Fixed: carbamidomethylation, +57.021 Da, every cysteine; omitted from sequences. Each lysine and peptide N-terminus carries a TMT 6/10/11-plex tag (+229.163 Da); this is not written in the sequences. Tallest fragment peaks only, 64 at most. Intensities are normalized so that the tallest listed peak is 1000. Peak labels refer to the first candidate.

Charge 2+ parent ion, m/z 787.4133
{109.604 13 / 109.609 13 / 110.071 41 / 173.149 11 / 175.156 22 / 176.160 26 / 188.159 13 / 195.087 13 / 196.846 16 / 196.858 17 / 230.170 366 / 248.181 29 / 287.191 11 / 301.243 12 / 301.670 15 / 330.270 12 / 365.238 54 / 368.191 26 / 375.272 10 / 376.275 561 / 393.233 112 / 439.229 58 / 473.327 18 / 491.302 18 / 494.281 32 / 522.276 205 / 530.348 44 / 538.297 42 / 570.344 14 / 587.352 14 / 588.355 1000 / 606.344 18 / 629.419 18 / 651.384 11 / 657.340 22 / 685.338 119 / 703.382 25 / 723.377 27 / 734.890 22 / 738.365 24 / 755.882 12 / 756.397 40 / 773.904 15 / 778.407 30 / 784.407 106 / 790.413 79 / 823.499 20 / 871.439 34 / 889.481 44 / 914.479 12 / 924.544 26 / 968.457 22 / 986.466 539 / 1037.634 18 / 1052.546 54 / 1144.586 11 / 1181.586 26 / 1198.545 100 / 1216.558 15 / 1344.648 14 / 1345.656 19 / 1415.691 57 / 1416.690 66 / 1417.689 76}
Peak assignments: 230.17 (intact tag); 365.24 (a1+); 376.28 (y1+); 393.23 (b1+); 491.30 (y2+); 494.28 (a2+); 522.28 (b2+); 570.34 (y3-H2O+); 588.36 (y3+); 657.34 (a3+); 685.34 (b3+); 703.38 (y4+); 778.41 (precursor-H2O++); 784.41 (b4+); 790.41 (y5+); 871.44 (b5+); 889.48 (y6+); 968.46 (b6-H2O+); 986.47 (b6+); 1052.55 (y7+); 1181.59 (y8+); 1198.55 (b8+)
Proposed sequence: YEYVSDPDK
ID confidence: confident
PTMs: only the fixed ones
Chemical formula: C66[13C]8H110N12[15N]2O23
Precursor error: +2.7 ppm
Matched intensity: 78%
Bond coverage: 8 of 8
Measured neutral mass: 1572.812 Da
Order not fixed by the main ion series: none

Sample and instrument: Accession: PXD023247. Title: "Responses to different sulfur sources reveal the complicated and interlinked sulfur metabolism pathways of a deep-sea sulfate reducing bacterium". The specimen is from Oceanidesulfovibrio marinus. Sample conditions: run type: fraction series; strain: CS1; material: cells. The digestion used trypsin. Which instrument and fragmentation? Q Exactive Plus and HCD.